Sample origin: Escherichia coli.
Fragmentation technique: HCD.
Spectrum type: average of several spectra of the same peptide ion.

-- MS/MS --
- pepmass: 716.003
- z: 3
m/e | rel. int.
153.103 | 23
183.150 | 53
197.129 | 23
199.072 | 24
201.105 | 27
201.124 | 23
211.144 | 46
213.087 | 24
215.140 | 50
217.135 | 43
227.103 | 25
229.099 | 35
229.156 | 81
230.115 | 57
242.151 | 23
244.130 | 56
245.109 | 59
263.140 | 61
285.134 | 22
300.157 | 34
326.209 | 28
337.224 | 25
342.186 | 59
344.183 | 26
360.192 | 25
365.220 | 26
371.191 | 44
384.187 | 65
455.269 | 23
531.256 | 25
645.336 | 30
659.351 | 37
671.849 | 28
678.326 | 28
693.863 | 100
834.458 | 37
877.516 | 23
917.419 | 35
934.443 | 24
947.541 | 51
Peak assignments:
201.105	a2
229.099	b2
342.186	b3
384.187	y3
455.269	b4
531.256	y4
678.326	y5
917.419	y7-NH3
934.443	y7
Best candidate: PMLLGFSESSYQQFFHEV, probable
Mods: none; Intensity explained: 21%; Bond coverage: 7 of 17; Residues whose order the peaks leave open: P1-M2, G5-Y11, H16-V18